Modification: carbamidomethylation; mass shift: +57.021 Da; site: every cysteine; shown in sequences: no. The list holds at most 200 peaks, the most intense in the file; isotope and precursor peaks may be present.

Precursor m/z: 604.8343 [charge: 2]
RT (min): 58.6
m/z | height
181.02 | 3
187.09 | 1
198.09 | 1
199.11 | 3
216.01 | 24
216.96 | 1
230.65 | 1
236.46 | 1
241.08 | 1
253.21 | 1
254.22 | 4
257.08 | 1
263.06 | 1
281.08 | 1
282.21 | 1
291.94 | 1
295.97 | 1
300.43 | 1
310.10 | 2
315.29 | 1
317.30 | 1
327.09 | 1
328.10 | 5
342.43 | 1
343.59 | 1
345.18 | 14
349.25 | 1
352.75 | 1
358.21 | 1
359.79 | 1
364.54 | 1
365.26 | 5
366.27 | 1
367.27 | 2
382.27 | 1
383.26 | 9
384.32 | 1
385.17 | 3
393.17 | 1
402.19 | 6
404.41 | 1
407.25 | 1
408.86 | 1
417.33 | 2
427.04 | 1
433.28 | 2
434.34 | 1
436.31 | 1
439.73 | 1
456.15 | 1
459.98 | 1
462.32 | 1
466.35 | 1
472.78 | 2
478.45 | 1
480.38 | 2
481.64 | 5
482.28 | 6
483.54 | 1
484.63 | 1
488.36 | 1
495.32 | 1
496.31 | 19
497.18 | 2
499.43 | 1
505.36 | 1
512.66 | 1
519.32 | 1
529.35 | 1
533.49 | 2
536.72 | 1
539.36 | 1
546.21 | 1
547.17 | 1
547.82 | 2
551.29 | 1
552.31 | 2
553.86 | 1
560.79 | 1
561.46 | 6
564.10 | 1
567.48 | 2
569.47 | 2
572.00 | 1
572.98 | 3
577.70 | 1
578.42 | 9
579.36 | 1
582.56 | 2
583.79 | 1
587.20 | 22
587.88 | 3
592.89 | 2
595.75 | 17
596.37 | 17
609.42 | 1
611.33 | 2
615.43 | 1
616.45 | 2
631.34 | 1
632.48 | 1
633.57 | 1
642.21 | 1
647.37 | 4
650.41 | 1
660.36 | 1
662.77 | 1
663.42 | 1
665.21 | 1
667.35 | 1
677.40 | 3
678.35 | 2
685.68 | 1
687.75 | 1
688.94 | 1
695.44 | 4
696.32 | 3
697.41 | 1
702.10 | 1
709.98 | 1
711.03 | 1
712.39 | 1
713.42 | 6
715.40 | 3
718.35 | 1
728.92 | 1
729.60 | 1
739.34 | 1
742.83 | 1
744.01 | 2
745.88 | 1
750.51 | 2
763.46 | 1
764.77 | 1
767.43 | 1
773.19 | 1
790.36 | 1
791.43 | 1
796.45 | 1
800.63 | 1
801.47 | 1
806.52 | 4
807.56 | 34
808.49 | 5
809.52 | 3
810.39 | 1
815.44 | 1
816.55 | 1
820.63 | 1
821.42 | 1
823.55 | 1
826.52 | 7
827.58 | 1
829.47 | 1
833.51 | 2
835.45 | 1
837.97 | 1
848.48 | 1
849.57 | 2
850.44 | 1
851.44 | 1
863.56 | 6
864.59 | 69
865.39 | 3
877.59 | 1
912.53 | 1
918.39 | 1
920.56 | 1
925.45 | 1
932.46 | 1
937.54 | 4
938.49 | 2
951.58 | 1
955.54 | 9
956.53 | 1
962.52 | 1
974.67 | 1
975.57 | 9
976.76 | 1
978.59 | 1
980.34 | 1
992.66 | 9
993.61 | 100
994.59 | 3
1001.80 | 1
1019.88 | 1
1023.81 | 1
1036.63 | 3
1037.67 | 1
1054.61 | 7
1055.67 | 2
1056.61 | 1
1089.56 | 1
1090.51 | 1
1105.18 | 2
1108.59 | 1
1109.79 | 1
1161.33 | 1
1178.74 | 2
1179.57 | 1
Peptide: SQEGPTIIEVK[Label:13C(6)15N(2)]
P(correct): 0.99
Precursor mass error: +0.1 ppm
Intensity explained: 62%
Cleavages seen: 8 of 10
Taxon: Staphylococcus aureus
Measured neutral mass: 1207.654 Da
Residues the ladder does not order: P5-I7
Peaks accounted for:
- b2-NH3, 199.11
- b2, 216.01
- y2, 254.22
- b3-NH3, 328.10
- b3, 345.18
- y3-H2O, 365.26
- y3-H2O iso1, 366.27
- y3, 383.26
- y3 iso1, 384.32
- b4-NH3, 385.17
- b4, 402.19
- b5-NH3, 482.28
- y4, 496.31
- y4 iso1, 497.18
- y10^2+, 561.46
- prec-H2O^2+, 595.75
- b7-H2O, 695.44
- b7, 713.42
- y7, 807.56
- b8, 826.52
- b8 iso1, 827.58
- y8, 864.59
- b9-H2O, 937.54
- b9, 955.54
- b9 iso1, 956.53
- y9-H2O, 975.57
- y9-H2O iso1, 976.76
- y9, 993.61
- y9 iso1, 994.59
- b10-H2O, 1036.63
- b10-H2O iso1, 1037.67
- b10, 1054.61
- b10 iso1, 1055.67

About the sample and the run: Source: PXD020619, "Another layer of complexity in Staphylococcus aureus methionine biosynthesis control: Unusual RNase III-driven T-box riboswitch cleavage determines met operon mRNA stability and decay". This sample is of Staphylococcus aureus subsp. aureus str. Newman origin. The digestion used trypsin. Peptide fragmentation: CID. Expect fragment mass errors of up to 0.5 m/z.